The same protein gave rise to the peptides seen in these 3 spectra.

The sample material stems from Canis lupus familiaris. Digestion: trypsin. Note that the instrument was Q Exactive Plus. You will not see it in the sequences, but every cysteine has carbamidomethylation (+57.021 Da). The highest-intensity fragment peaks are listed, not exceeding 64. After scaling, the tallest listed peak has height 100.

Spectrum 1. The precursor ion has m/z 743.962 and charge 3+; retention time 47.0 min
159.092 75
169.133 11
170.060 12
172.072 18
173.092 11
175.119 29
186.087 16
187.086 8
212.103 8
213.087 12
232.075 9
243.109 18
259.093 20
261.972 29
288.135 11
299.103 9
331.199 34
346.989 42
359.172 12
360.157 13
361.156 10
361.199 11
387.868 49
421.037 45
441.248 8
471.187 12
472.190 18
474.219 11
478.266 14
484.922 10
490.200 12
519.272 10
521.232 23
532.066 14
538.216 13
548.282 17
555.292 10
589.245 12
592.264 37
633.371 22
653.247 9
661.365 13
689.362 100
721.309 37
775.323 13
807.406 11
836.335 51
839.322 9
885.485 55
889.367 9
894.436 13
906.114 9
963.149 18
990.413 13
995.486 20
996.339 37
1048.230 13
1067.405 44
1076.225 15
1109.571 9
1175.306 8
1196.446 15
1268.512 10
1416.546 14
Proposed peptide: GNANNFETWEACDEACWR
Est. probability: 99%
Marked peaks:
ion	m/z
immonium W	159.092
b2	172.072
y1	175.119
b3	243.109
y5++	361.156
y2	361.199
b5	471.187
y3	521.232
y4	592.264
y5	721.309
y6	836.335
y8	1067.405
y9	1196.446

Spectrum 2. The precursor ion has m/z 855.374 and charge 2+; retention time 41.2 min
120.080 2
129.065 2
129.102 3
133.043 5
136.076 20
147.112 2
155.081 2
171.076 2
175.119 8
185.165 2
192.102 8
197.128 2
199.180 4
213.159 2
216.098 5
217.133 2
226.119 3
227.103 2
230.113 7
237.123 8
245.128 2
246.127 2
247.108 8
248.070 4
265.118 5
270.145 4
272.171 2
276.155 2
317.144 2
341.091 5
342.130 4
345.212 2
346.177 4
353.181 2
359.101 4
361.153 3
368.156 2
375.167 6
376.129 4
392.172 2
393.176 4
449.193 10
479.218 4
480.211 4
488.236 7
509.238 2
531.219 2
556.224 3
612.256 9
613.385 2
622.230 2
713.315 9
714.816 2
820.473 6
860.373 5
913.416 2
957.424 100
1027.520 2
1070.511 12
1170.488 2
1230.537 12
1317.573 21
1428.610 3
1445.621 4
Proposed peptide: YTQSCLPFTYGGCR
Est. probability: 99%
Marked peaks:
ion	m/z
immonium F	120.080
immonium C(cam)	133.043
immonium Y	136.076
y1	175.119
int. QS	216.098
int. PF-CO	217.133
int. TQ	230.113
a2	237.123
int. PF	245.128
b2-H2O	247.108
int. SC	248.070
b2	265.118
int. TQS	317.144
int. PFT	346.177
int. SCL	361.153
b3-H2O	375.167
int. QSC	376.129
y3	392.172
b3	393.176
y4	449.193
y8++	479.218
b4	480.211
int. PFTY	509.238
y5	612.256
b5-H2O	622.230
y7	860.373
y8	957.424
y9	1070.511
y10	1230.537
y11	1317.573
y12-NH3	1428.610
y12	1445.621

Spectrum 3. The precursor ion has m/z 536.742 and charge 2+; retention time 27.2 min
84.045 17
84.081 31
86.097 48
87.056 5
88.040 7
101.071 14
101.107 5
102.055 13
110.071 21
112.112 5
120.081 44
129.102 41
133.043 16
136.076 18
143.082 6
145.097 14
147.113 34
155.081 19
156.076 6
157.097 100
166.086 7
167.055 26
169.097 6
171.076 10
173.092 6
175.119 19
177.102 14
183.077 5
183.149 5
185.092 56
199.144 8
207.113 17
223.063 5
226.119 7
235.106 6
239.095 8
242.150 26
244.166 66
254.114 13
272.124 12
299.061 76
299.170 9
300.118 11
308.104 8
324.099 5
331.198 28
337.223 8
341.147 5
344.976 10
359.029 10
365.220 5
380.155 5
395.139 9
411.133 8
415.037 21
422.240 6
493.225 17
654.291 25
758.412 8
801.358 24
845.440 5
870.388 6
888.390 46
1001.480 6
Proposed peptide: SPSFCYSPK
Est. probability: 99%
Marked peaks:
ion	m/z
immonium K-NH3	84.081
immonium K	101.107
immonium F	120.081
y1-H2O	129.102
immonium C(cam)	133.043
immonium Y	136.076
y1	147.113
a2	157.097
b2	185.092
int. SF-CO	207.113
int. SF	235.106
y2	244.166
b3-H2O	254.114
b3	272.124
int. FC	308.104
int. CY	324.099
y3	331.198
int. SFC	395.139
int. CYS	411.133
y8++	493.225
y5	654.291
y6	801.358
y7-H2O	870.388
y7	888.390

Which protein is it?
Tissue factor pathway inhibitor (TFPI2, A0A8C0S961).

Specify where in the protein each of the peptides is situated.
YTQSCLPFTYGGCR (58-71), GNANNFETWEACDEACWR (72-89), SPSFCYSPK (152-160).

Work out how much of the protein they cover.
Together they cover 41 out of 235 residues (17%).